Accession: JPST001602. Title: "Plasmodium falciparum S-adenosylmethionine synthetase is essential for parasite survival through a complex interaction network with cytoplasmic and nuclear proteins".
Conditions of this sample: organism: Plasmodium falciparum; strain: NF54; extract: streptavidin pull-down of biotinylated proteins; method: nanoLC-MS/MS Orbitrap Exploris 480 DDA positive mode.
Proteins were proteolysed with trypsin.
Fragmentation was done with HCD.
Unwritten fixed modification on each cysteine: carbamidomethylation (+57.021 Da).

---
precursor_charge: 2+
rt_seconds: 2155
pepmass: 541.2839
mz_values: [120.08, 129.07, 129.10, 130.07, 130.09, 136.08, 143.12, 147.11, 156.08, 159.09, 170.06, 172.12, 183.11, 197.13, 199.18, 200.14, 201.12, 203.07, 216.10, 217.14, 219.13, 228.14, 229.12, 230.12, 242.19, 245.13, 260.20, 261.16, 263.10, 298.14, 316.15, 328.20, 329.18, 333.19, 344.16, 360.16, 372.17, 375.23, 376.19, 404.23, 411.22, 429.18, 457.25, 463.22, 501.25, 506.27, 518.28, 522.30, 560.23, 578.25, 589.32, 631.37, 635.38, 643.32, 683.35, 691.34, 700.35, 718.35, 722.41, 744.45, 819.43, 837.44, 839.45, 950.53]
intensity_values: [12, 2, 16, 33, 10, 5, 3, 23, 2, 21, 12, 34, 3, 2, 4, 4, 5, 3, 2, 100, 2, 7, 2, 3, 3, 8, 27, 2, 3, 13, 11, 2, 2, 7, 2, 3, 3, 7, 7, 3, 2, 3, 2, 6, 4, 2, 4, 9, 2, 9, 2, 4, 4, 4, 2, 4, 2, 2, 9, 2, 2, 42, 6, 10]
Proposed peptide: MIDSIFDIK, confident, 99%
Modifications: none
Chemical formula: C49H80N10O15S
Calculated mass: 1080.5525 Da
Precursor error: +0.7 ppm
Explained intensity: 62%
Measured neutral mass: 1080.553 Da
Residues the ladder does not order: none
Fragment annotation:
y1 147.11
y2 260.20
y3 375.23
y4 522.30
y5 635.38
y6 722.41
y7 837.44
y8 950.53
b2 245.13
b3 360.16
y1-H2O 129.10
y1-NH3 130.09
y2-H2O 242.19
y7-H2O 819.43
b4-H2O 429.18
a2 217.14
internal SI-H2O 183.11
internal SI 201.12
internal DS 203.07
internal ID 229.12
internal IF 261.16
internal FD 263.10
internal IDS-H2O 298.14
internal IDS 316.15
internal IFD 376.19
internal DSIF 463.22
F immonium 120.08